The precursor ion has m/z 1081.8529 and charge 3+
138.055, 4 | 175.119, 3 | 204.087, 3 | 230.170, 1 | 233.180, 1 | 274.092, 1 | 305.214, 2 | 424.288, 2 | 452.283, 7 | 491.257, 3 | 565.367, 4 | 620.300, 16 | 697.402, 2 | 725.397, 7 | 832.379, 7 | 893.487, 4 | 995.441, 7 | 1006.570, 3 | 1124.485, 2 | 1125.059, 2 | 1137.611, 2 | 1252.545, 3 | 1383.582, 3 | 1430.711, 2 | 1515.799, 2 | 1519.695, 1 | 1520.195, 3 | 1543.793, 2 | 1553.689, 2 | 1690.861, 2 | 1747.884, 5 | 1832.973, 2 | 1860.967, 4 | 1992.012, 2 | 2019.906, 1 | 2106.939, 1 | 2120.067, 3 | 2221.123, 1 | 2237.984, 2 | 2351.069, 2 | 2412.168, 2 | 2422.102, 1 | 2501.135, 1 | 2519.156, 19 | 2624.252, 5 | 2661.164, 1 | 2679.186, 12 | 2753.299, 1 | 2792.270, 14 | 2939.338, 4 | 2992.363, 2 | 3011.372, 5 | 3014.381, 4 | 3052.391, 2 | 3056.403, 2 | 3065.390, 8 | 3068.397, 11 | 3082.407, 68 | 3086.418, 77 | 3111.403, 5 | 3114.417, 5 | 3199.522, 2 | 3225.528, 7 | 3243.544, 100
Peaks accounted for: no assignments
Best hit: none found
Observed mass: 3242.537 Da

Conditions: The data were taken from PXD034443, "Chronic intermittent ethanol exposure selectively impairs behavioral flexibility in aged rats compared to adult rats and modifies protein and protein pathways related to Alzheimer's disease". Organism(s): Rattus norvegicus. Peptides were produced with trypsin as the protease. Instrument used: Q Exactive HF.